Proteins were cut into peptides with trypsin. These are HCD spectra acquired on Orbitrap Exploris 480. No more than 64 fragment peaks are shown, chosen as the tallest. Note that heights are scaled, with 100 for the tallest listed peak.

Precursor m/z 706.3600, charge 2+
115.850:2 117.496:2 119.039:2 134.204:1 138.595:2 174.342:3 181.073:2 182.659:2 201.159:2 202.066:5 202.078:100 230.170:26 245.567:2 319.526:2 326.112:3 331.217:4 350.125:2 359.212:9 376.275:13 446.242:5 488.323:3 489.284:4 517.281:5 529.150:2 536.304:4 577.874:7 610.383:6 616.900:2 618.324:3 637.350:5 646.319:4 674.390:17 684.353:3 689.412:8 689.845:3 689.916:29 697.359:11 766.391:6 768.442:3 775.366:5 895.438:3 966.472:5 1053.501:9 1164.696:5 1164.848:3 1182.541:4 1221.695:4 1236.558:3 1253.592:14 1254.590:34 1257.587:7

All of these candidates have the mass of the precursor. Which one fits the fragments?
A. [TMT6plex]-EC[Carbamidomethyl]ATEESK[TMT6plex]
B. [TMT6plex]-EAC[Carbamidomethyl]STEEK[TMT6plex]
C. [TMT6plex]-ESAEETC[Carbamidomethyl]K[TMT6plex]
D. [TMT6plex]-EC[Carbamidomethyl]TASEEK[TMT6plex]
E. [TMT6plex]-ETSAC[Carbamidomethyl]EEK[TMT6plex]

[TMT6plex]-ESAEETC[Carbamidomethyl]K[TMT6plex], listed as C.

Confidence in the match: near certain
Fragment ions:
376.275	y1
536.304	y2
637.350	y3
766.391	y4
895.438	y5
966.472	y6
1053.501	y7
359.212	b1
446.242	b2
517.281	b3
646.319	b4
775.366	b5
331.217	a1
489.284	a3
618.324	a4
697.359	prec-H2O²⁺
230.170	cleaved tag